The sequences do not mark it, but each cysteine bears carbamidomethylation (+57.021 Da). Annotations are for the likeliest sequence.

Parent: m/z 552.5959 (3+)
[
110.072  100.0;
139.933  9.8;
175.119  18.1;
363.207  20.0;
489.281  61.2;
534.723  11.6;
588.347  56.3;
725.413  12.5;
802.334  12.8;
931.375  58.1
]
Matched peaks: Imm-H at 110.072, y4 at 489.281, b8 at 931.375, y5 at 588.347, y6++ at 363.207, y1 at 175.119, b7 at 802.334, y6 at 725.413, b9++ at 534.723
Leading candidate: EESRGNEEHVNSIR
Estimated confidence: strong
Modified residues: none | Formula: C65H106N24O27 | Error: -0.0 ppm | Matched intensity: 97% | Order not fixed by the main ion series: E1-E7, N11-I13

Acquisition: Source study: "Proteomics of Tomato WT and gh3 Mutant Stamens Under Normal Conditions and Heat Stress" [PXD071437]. This one is from Solanum lycopersicum. The sample: strain: Micro-Tom; material: stamens from 10 mm floral buds. Peptides were generated by digestion with trypsin. Instrument: Q Exactive.